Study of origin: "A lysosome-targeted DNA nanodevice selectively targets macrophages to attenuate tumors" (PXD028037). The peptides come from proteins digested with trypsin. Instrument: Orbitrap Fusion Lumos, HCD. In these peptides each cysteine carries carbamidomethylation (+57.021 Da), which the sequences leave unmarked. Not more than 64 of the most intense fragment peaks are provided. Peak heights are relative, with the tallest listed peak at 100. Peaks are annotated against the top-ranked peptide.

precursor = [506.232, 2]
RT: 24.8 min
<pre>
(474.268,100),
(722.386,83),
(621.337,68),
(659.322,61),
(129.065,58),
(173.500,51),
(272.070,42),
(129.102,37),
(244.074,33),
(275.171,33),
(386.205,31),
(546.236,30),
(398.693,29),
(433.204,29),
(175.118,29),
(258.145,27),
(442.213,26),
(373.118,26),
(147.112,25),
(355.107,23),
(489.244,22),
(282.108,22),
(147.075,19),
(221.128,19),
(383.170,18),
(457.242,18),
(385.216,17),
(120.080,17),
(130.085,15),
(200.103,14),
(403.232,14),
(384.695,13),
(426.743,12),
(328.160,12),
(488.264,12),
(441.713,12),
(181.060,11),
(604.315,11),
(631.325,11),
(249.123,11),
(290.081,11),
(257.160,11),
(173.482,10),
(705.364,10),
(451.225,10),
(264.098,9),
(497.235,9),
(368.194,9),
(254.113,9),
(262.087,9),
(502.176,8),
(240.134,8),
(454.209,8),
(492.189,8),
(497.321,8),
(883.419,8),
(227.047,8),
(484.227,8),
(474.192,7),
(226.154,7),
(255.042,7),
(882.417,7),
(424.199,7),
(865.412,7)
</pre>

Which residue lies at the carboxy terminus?
Lysine (K)

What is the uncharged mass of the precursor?
1010.449 Da. Working: subtract the proton mass 1.00728 from the m/z, then multiply by 2.

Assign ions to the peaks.
y1+ +K 147.11
y2+ +Q 275.17
y3+ +Q 403.23
y4+ +A 474.27
y5+ +F 621.34
y6+ +T 722.39
y7+ +C 882.42
y7++ 441.71
b2+ +EC 290.08
y1-H2O+ 129.10
y1-NH3+ 130.09
y2-H2O+ 257.16
y2-NH3+ 258.15
y3-NH3+ 386.21
y4-NH3+ 457.24
y5-NH3+ 604.32
y6-NH3+ 705.36
b2-H2O+ 272.07
b3-H2O+ 373.12
a2+ 262.09
int. AQ 200.10
int. TF-CO 221.13
int. TF 249.12
int. AQQ 328.16
imm. F 120.08
y7+ iso1 883.42

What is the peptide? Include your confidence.
ECTFAQQK
ID confidence: 99%
Other contenders: nothing close